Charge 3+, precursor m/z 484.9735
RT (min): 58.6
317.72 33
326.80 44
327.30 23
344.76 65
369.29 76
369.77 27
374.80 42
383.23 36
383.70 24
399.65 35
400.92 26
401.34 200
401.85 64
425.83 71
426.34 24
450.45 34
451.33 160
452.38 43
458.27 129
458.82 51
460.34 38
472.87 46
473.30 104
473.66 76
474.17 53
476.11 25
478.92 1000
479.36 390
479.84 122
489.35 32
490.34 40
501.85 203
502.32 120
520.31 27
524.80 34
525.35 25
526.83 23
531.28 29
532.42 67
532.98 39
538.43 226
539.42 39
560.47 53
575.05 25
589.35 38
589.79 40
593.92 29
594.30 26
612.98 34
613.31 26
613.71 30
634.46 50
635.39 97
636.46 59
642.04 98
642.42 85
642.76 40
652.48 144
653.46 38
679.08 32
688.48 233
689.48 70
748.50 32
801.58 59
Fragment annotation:
  451.33 y1 +K[TMTpro]
  538.43 y2 +S
  652.48 y3 +N
  489.35 b2 +[TMTpro]-AI
  560.47 b3 +A
  688.48 b4 +Q
  801.58 b5 +L
  401.34 b5(2+)
  458.27 b6(2+) +N
  501.85 b7(2+) +S
  634.46 y3-H2O
  635.39 y3-NH3
  532.42 a3
  478.92 precursor-H2O(3+)
  452.38 y1 M+1
  653.46 y3 M+1
  689.48 b4 M+1
Sequence: [TMTpro]-AIAQLNSK[TMTpro] (confidence 0.99)
Mods: a TMTpro tag on the N-terminus and a TMTpro tag on K8
Calculated mass: 1451.8957 Da
Mass error: +2.0 ppm
Intensity explained: 53%
Cleavages seen: 6 of 7
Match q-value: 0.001
Protein match: Neprilysin (MME, F7H3Y6)
Location: 187-194

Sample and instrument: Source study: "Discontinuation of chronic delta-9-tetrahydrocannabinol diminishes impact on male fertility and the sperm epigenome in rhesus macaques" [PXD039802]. The biological source of the sample is Macaca mulatta. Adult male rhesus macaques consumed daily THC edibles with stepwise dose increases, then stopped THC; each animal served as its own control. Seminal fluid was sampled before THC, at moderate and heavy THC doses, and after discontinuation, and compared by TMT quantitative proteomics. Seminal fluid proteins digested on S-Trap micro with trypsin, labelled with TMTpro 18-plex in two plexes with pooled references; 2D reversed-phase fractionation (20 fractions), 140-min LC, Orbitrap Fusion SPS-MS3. Cleaved with trypsin. Spectra from Orbitrap Fusion. Low-resolution MS/MS; allow 0.5 m/z on fragment masses.